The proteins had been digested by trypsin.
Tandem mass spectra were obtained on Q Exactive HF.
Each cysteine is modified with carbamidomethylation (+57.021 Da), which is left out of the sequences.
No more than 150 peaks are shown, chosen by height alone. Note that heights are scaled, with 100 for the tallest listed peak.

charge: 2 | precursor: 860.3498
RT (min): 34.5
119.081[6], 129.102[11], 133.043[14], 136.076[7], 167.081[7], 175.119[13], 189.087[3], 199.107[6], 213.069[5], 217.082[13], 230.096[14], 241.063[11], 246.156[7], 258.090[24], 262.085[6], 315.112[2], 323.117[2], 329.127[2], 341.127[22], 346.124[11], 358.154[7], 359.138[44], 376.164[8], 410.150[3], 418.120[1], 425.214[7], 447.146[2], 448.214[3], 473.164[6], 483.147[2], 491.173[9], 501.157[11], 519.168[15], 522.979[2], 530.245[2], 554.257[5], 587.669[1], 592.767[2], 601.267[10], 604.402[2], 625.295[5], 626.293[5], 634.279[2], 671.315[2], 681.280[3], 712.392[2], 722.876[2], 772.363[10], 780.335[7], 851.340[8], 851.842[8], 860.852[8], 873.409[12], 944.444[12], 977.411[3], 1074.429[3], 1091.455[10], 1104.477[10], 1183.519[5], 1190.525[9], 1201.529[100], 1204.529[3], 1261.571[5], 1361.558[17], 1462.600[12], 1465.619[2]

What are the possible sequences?
CPTCPCATFAEYSR (99%)

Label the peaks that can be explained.
175.12	y1
425.21	y3
554.26	y4
625.30	y5
772.36	y6
873.41	y7
944.44	y8
1104.48	y9
1201.53	y10
601.27	y10++
1361.56	y11
681.28	y11++
1462.60	y12
780.34	y13++
258.09	b2
359.14	b3
519.17	b4
1183.52	y10-H2O
341.13	b3-H2O
501.16	b4-H2O
133.04	a1
230.10	a2
491.17	a4
851.34	prec-H2O++
199.11	internal PT
262.09	internal TC
329.13	internal PCA
418.12	internal CPC
136.08	immonium Y
851.84	prec-H2O++ M+1
Likely co-fragmented peptide: SEELAVNDDLADSDAR (2+, m/z 860.39): b2 217.08, y2 246.16, b3 346.12, y4 448.21, b5 530.25, y6 634.28, y9 977.41, y10 1091.46, y11 1190.53, y12 1261.57